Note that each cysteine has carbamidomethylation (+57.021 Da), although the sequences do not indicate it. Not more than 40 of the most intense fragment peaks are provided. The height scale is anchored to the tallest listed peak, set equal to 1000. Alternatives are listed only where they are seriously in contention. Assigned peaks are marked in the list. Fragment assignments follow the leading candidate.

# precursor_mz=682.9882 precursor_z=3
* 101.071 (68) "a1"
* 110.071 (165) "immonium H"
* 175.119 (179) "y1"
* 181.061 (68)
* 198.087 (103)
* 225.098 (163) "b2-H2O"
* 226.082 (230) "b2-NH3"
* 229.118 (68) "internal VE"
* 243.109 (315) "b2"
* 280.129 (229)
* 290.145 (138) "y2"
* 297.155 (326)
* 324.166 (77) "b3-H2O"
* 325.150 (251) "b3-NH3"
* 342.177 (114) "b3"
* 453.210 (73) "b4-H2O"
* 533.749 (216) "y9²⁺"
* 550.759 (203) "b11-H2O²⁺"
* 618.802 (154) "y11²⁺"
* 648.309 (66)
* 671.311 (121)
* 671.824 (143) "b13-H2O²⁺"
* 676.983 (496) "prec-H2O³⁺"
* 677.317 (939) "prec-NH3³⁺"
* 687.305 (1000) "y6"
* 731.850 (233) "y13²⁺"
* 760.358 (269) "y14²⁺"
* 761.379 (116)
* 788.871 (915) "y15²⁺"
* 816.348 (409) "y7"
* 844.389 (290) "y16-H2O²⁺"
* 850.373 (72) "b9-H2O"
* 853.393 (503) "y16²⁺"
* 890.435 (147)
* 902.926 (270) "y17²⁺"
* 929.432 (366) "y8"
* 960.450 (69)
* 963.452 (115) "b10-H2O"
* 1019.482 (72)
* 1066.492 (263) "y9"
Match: QNVEGGPEGLHLEPGNEDR
Assignment confidence: confident
Next best: none close
Theoretical neutral mass: 2045.9403 Da; Error: +1.2 ppm; Backbone bonds with an ion: 12 of 18; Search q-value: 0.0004; Measured neutral mass: 2045.943 Da; Residues whose order the peaks leave open: Q1-N2, P7-E8, G9-L10, P14-E17

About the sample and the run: Instrument used: Orbitrap Fusion ETD. Fragmentation used: HCD. The sample consists of synthetic peptides.